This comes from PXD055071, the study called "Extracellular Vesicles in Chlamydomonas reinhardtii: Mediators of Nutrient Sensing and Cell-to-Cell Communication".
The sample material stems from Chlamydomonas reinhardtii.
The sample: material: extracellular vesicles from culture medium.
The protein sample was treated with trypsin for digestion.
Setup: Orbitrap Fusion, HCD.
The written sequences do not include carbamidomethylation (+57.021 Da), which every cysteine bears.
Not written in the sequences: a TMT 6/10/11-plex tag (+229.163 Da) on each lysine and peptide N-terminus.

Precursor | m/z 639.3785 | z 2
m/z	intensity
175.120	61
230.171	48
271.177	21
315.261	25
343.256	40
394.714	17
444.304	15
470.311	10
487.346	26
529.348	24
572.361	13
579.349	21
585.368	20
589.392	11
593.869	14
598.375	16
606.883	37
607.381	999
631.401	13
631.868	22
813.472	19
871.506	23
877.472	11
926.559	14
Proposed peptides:
- LTQSM[+15.9949]AIIR (90%)
Monoisotopic mass: 1276.7376 Da | Precursor mass error: +3.8 ppm | Matched intensity: 85% | Bonds covered: 5 of 8 | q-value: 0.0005 | From protein: Glutathione S-transferase class-mu 26 kDa isozyme (P08515) | Protein positions: 65-73 | Organism: Schistosoma japonicum | Measured neutral mass: 1276.742 Da
Annotation: 175.120 [y1] | 343.256 [b1] | 444.304 [b2] | 572.361 [b3] | 877.472 [b6] | 271.177 [y2-NH3] | 871.506 [y8-CH4SO] | 813.472 [b6-CH4SO] | 926.559 [b7-CH4SO] | 315.261 [a1] | 607.381 [precursor-CH4SO++] | 230.171 [whole tag]